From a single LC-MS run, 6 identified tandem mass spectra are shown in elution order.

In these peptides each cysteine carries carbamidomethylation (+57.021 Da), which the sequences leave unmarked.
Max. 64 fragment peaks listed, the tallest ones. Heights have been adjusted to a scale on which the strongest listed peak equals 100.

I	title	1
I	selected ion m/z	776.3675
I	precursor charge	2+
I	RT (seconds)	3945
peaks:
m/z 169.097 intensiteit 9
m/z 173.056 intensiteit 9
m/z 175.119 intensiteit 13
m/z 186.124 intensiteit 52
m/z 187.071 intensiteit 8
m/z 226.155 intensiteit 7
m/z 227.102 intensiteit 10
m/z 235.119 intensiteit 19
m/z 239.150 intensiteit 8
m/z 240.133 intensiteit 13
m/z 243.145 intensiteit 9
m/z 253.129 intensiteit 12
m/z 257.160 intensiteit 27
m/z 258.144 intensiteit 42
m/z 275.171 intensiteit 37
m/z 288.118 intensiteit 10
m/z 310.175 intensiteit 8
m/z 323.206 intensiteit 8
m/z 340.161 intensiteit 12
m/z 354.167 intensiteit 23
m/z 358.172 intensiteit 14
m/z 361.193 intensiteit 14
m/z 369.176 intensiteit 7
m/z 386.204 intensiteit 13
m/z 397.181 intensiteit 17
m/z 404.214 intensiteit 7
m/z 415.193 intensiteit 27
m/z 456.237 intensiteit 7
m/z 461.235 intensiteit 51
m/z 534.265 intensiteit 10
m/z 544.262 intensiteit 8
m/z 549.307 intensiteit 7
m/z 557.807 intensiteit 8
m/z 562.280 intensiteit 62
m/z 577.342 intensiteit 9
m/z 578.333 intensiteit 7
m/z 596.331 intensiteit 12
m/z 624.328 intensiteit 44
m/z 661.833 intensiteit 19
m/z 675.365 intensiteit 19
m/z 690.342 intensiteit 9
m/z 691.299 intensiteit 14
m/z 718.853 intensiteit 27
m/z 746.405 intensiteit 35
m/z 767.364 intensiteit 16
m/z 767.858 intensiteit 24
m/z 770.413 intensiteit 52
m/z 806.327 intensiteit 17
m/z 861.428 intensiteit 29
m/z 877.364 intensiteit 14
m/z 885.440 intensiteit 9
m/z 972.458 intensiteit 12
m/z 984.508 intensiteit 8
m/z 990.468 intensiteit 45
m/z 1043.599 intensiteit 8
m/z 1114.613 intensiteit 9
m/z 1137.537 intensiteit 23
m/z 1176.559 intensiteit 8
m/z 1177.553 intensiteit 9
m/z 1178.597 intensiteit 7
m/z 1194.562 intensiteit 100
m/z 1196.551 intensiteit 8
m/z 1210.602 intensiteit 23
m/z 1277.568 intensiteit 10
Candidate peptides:
1. DGGKGFEDALTGEQK - 0.99
Mods: none; Formula: C65H102N18O26; Calculated monoisotopic mass: 1550.7213 Da; Mass error: -0.5 ppm; Explained intensity: 63%; Bonds covered: 12 of 14; Source protein: NADH-quinone oxidoreductase subunit D (nuoD, Q5LPR7); Protein's organism: Ruegeria pomeroyi; Measured neutral mass: 1550.720 Da
Annotated peaks: 1194.562 [y11]; 562.280 [y5]; 186.124 [internal-GK]; 461.235 [y4]; 258.144 [y2-NH3]; 275.171 [y2]; 746.405 [y7]; 861.428 [y8]; 415.193 [b5]; 257.160 [y2-H2O]; 718.853 [y14^2]; 767.858 [p-NH3^2]; 1137.537 [y10]; 675.365 [y6]; 661.833 [y12^2]; 397.181 [b5-H2O]; 806.327 [b8]; 767.364 [p-H2O^2]; 691.299 [b7]; 877.364 [b9]; 358.172 [b4]; 386.204 [y3-H2O]; 340.161 [b4-H2O]; 288.118 [internal-TGE]; 1277.568 [b13]; 1177.553 [y11-H2O iso1]; 690.342 [y13^2]; 243.145 [internal-GGK]; 173.056 [b2]; 187.071 [internal-DA]; 1176.559 [y11-H2O]; 404.214 [y3]
Looks chimeric with: RPAMPAPPPKAPEVDPAQEAVR [z=3] - 175.119 [y1]; 456.237 [b4]; 624.328 [b6]; 770.413 [y7]; 885.440 [y8]; 984.508 [y9]; 1114.613 [b11]; 1210.602 [y11]

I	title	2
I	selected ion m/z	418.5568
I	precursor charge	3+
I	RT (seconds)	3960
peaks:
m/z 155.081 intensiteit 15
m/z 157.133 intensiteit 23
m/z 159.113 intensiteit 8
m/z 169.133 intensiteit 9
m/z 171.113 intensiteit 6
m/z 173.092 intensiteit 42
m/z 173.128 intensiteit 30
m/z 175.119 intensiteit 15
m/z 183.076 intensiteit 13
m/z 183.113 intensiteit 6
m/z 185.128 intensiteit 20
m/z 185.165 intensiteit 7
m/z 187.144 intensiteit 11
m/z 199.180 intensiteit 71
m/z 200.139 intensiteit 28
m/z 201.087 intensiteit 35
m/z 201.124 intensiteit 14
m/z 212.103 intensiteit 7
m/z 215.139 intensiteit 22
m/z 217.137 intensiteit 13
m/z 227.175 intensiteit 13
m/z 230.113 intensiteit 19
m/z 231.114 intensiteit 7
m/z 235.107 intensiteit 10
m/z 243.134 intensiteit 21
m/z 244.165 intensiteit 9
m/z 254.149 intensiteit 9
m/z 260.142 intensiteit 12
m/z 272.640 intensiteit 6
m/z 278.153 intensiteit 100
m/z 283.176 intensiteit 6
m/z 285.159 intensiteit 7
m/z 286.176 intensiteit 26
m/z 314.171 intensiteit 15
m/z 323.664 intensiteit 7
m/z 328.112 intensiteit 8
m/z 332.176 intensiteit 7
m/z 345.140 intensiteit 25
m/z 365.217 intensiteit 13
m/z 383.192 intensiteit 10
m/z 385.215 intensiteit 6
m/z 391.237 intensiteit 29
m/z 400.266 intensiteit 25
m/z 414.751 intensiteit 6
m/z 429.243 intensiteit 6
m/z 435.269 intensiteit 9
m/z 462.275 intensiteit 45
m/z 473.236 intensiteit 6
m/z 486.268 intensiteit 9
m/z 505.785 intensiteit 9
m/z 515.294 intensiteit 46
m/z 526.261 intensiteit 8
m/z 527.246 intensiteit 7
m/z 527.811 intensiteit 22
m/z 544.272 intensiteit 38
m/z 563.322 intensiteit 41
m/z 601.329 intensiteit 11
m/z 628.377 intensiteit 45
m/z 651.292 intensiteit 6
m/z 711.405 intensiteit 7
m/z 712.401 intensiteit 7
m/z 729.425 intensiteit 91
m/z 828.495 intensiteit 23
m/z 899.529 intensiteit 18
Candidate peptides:
1. AKTQDFTAIMK - 0.99
Mods: none; Formula: C55H92N14O17S; Calculated monoisotopic mass: 1252.6486 Da; Mass error: +0.0 ppm; Explained intensity: 31%; Bonds covered: 7 of 10; Source protein: Phasin, PhaP (phaP, Q5LTW7); Protein's organism: Ruegeria pomeroyi; Measured neutral mass: 1252.649 Da
Annotated peaks: 278.153 [y2]; 462.275 [y4]; 563.322 [y5]; 544.272 [b5]; 391.237 [y3]; 200.139 [b2]; 286.176 [internal-TAI]; 345.140 [internal-TQD]; 260.142 [y2-H2O]; 526.261 [b5-H2O]; 527.246 [b5-NH3]; 183.113 [b2-NH3]; 473.236 [internal-KTQD]; 283.176 [b3-H2O]; 429.243 [b4]; 272.640 [b5^2]
Looks chimeric with: LIEAVTLDRPK [z=3] - 227.175 [b2]; 244.165 [y2]; 400.266 [y3]; 515.294 [y4]; 628.377 [y5]; 729.425 [y6]; 828.495 [y7]; 899.529 [y8]

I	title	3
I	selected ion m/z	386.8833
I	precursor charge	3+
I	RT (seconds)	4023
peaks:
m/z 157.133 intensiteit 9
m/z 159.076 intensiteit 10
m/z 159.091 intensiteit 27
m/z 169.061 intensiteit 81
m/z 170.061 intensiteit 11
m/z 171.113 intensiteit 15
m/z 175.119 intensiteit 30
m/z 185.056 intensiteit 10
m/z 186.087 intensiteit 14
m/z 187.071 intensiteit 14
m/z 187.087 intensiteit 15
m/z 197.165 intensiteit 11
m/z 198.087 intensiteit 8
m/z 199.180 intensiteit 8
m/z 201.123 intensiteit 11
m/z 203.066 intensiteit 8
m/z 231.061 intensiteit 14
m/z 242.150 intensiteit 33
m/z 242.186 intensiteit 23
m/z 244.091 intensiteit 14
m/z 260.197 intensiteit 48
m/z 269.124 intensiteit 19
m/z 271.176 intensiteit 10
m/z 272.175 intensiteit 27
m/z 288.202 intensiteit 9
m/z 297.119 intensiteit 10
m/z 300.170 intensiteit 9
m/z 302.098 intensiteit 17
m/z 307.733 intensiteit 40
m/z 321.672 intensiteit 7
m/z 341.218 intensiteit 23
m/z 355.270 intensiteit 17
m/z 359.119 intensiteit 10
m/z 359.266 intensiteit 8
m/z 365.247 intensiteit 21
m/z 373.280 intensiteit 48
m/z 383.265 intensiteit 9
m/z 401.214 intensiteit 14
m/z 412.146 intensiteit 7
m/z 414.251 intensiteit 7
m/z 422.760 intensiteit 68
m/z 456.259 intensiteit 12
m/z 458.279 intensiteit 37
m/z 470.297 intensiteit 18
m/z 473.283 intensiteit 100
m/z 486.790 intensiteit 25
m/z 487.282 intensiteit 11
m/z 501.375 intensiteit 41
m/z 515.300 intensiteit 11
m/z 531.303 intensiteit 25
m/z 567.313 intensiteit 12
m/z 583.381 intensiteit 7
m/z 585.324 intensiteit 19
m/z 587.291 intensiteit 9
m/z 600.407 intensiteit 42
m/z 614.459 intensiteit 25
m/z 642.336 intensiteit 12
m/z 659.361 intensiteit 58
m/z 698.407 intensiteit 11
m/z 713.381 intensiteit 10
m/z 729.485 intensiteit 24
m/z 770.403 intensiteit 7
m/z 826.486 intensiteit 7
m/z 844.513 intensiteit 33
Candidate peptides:
1. EGGADDLKLLK - 0.99
Mods: none; Formula: C50H87N13O18; Calculated monoisotopic mass: 1157.6292 Da; Mass error: -1.0 ppm; Explained intensity: 51%; Bonds covered: 9 of 10; Source protein: NADH:ubiquinone oxidoreductase 41 kD complex I subunit (nuoE, Q5LPR9); Protein's organism: Ruegeria pomeroyi; Measured neutral mass: 1157.628 Da
Annotated peaks: 169.061 [b2-H2O]; 422.760 [y7^2]; 260.197 [y2]; 373.280 [y3]; 501.375 [y4]; 307.733 [y5^2]; 458.279 [y8^2]; 844.513 [y7]; 614.459 [y5]; 486.790 [y9^2]; 729.485 [y6]; 242.186 [y2-H2O]; 365.247 [y6^2]; 470.297 [internal-DLKL]; 302.098 [internal-ADD]; 355.270 [y3-H2O]; 187.071 [b2]; 231.061 [internal-DD]; 244.091 [b3]; 186.087 [internal-GGA]; 515.300 [y10^2]; 159.076 [a2]; 297.119 [b4-H2O]; 359.119 [internal-GADD]; 203.066 [internal-DD-CO]; 412.146 [b5-H2O]; 414.251 [y7-NH3^2]

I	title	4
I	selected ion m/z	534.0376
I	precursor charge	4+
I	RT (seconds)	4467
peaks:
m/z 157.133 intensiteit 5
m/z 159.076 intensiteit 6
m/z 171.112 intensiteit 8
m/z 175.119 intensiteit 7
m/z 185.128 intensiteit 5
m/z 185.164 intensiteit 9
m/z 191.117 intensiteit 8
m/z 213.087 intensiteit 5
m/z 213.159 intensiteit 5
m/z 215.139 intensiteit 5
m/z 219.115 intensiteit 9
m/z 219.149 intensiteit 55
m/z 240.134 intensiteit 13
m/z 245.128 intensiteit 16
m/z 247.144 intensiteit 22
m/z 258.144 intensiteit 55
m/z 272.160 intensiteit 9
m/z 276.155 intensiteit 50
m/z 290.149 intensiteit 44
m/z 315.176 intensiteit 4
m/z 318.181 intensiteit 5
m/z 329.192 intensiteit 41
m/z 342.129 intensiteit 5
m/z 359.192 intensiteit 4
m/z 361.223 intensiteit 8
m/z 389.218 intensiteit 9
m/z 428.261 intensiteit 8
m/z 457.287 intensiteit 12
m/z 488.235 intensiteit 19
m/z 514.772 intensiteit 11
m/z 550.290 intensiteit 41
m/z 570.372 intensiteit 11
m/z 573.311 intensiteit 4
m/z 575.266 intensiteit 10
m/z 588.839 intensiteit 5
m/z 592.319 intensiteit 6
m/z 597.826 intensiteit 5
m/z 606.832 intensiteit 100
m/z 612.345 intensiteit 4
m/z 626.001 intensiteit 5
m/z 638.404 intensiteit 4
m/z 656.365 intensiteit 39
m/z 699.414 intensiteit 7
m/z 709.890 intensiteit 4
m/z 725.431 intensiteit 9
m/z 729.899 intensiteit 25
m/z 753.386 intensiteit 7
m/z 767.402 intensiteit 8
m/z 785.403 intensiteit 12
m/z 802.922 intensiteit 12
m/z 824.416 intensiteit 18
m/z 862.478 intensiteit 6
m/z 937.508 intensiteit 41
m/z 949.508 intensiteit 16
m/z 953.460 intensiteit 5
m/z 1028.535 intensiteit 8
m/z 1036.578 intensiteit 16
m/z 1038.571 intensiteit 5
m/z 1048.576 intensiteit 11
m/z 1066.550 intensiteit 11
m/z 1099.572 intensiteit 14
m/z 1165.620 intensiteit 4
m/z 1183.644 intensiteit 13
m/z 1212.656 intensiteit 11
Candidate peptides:
1. SGLTGLADNQKVSYELKPGR - 0.99
Mods: none; Formula: C92H153N27O31; Calculated monoisotopic mass: 2132.1226 Da; Mass error: -0.6 ppm; Explained intensity: 25%; Bonds covered: 15 of 19; Source protein: Cold shock family protein (SPO0437, Q5LWA5); Protein's organism: Ruegeria pomeroyi; Measured neutral mass: 2132.121 Da
Annotated peaks: 258.144 [b3]; 329.192 [y3]; 949.508 [y8]; 240.134 [b3-H2O]; 802.922 [y14^2]; 457.287 [y4]; 1048.576 [y9]; 570.372 [y5]; 272.160 [internal-GLT]; 767.402 [y13^2]; 699.414 [y6]; 175.119 [y1]; 592.319 [y16^3]; 862.478 [y7]; 588.839 [y10^2]; 626.001 [y17^3]; 573.311 [y15^3]; 709.890 [y12^2]; 359.192 [b4]
Looks chimeric with: AAFVLASRPISPDEK [z=3] - 276.155 [y2]; 290.149 [b3]; 389.218 [b4]; 488.235 [y4]; 575.266 [y5]; 785.403 [y7]; 1028.535 [y9]; 1099.572 [y10]; 1212.656 [y11]

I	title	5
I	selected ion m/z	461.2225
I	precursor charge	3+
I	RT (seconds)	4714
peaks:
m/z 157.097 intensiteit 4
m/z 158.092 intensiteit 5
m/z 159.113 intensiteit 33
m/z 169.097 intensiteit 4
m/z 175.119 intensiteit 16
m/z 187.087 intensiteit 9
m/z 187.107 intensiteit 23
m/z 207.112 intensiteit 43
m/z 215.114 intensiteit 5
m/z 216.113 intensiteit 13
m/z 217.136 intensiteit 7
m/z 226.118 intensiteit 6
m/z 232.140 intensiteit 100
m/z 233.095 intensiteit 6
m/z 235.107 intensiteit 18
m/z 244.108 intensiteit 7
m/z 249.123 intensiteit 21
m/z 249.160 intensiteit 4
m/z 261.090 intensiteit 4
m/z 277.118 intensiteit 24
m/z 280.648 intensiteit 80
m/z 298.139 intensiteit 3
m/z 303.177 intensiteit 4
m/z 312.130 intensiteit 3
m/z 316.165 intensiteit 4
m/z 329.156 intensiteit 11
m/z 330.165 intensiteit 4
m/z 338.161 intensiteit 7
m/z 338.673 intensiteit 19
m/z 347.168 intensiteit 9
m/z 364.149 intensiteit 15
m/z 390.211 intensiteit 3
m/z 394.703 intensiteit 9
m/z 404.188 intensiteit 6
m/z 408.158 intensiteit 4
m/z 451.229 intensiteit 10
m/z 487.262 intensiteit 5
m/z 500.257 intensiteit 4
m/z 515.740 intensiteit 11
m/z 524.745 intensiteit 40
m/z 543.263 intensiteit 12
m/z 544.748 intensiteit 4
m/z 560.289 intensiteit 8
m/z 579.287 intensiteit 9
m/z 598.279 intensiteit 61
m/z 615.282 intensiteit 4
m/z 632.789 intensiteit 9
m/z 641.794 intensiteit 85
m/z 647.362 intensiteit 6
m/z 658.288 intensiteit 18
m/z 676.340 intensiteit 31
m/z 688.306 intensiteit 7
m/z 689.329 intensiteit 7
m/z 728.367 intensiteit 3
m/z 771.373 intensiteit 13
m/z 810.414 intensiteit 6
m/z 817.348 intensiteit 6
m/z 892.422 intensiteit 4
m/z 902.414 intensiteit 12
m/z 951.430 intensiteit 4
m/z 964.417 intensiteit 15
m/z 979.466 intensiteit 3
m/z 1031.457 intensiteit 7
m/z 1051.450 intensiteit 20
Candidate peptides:
1. VSFEMLDGRDGR - 0.99
Mods: none; Formula: C57H92N18O20S; Calculated monoisotopic mass: 1380.6456 Da; Mass error: +0.1 ppm; Explained intensity: 75%; Bonds covered: 9 of 11; Source protein: Cold shock family protein (SPO1275, Q5LTY5); Protein's organism: Ruegeria pomeroyi; Measured neutral mass: 1380.646 Da
Annotated peaks: 232.140 [y2]; 641.794 [y11^2]; 280.648 [y5^2]; 598.279 [y10^2]; 207.112 [internal-SF-CO]; 524.745 [y9^2]; 159.113 [a2]; 277.118 [internal-FE]; 187.107 [b2]; 249.123 [internal-FE-CO]; 235.107 [internal-SF]; 658.288 [y6-NH3]; 175.119 [y1]; 364.149 [internal-SFE]; 771.373 [y7-NH3]; 543.263 [y5-NH3]; 902.414 [y8-NH3]; 329.156 [y3-H2O]; 515.740 [y9-H2O^2]; 394.703 [y7^2]; 347.168 [y3]; 632.789 [y11-H2O^2]; 560.289 [y5]; 338.161 [y6^2]; 689.329 [b6-H2O]; 1031.457 [y9-NH3]; 233.095 [internal-EM-CO]; 158.092 [y1-NH3]; 215.114 [y2-NH3]; 408.158 [internal-FEM]; 261.090 [internal-EM]; 316.165 [b3-H2O]; 169.097 [b2-H2O]

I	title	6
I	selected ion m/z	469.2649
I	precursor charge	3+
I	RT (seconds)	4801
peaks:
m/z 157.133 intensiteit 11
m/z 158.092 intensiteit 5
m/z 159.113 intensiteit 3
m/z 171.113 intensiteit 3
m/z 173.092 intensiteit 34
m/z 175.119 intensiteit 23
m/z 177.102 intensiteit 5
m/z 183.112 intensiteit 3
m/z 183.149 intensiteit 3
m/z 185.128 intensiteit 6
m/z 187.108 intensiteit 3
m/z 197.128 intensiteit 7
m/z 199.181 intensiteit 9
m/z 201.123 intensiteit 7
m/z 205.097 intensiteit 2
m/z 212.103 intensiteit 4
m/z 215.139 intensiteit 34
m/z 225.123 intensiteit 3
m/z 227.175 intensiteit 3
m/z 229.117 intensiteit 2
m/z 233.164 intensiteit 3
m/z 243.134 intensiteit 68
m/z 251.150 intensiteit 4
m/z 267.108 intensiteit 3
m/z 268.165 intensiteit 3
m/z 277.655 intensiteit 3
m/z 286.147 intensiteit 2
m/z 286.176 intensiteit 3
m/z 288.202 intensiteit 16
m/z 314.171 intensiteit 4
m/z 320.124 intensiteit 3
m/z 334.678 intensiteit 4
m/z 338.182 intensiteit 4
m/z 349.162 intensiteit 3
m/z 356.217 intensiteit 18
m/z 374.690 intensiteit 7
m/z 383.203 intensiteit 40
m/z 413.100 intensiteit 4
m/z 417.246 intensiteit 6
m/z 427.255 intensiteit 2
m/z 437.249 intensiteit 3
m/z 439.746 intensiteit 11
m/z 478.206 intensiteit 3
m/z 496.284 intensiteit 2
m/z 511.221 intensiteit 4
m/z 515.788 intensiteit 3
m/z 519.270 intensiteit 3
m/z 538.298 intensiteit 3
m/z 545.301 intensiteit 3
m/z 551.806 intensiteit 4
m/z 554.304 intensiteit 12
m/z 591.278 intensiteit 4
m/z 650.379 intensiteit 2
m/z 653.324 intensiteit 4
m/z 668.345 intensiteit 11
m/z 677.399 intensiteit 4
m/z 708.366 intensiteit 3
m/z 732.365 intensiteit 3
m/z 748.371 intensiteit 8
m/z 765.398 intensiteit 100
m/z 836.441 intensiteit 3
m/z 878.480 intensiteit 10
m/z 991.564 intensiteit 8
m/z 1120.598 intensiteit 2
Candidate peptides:
1. TALELLPNHEIR - 0.99
Mods: none; Formula: C62H104N18O19; Calculated monoisotopic mass: 1404.7725 Da; Mass error: +0.3 ppm; Explained intensity: 83%; Bonds covered: 10 of 11; Source protein: Octaprenyl diphosphate synthase (ddsA, Q5LX97); Protein's organism: Ruegeria pomeroyi; Measured neutral mass: 1404.773 Da
Annotated peaks: 765.398 [y6]; 243.134 [internal-LE]; 383.203 [y6^2]; 173.092 [b2]; 215.139 [internal-LE-CO]; 175.119 [y1]; 356.217 [internal-LEL]; 288.202 [y2]; 554.304 [y4]; 157.133 [internal-AL-CO]; 668.345 [y5]; 439.746 [y7^2]; 878.480 [y7]; 199.181 [internal-LL-CO]; 991.564 [y8]; 748.371 [y6-NH3]; 374.690 [y6-NH3^2]; 417.246 [y3]; 185.128 [internal-AL]; 158.092 [y1-NH3]; 551.806 [y9-H2O^2]; 314.171 [internal-ALE]; 212.103 [internal-PN]; 334.678 [y5^2]; 478.206 [internal-PNHE]; 227.175 [internal-LL]; 286.176 [b3]; 225.123 [internal-LE-H2O]; 277.655 [y4^2]; 349.162 [internal-PNH]; 267.108 [internal-HE]; 268.165 [b3-H2O]; 496.284 [y8^2]; 427.255 [internal-ALEL]

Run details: Species listed for the study: Alteromonas macleodii and Ruegeria pomeroyi DSS-3. Sample details: strain: DSS-3; material: cells; medium: acetate. The protease here was trypsin. Recorded on Orbitrap Fusion.